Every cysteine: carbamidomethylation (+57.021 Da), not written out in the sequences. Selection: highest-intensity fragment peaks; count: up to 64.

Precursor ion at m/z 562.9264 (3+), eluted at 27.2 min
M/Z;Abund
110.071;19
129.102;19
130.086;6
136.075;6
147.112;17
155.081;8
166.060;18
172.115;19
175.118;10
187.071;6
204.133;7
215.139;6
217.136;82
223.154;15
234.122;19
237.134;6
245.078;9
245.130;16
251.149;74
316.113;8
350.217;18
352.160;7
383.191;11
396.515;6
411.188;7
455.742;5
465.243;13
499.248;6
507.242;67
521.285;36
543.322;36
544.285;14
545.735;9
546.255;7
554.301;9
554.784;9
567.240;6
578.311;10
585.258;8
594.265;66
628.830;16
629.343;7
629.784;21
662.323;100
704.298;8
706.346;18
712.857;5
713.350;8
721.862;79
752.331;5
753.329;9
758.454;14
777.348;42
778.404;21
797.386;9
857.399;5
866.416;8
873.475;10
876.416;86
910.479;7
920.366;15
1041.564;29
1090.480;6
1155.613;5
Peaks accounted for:
imm. H: 110.07
y1: 175.12
b2: 245.08
b3: 316.11
b4-H2O: 411.19
y9 2+: 545.74
y4: 567.24
y10-H2O 2+: 585.26
y10 2+: 594.27
y11 2+: 629.78
y5: 704.30
y13 2+: 721.86
y7: 920.37
y9: 1090.48
Assignment: EDAIAPGISEHTCMR
Est. probability: 90%
Precursor mass error: +4.3 ppm
Matched intensity: 21%
Backbone bonds with an ion: 9 of 14
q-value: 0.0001
From protein: V-set and immunoglobulin domain-containing protein 2 (VSIG2, Q96IQ7)
Position in protein: 285-299
Protein's organism: Homo sapiens
Probable co-eluting peptide: LHVDPENFR, 2+, precursor 563.78. Ions: b2 251.15, b3 350.22, b4 465.24, y5 662.32, y6 777.35, y7 876.42

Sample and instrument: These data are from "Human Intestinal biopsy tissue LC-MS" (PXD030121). Sample origin: Homo sapiens. Sample details: material: colon biopsy tissue; clinical group: severe ulcerative colitis; treatment: none (no infliximab history). The enzyme used for digestion was trypsin. Instrument: Orbitrap Exploris 480; fragmentation: HCD.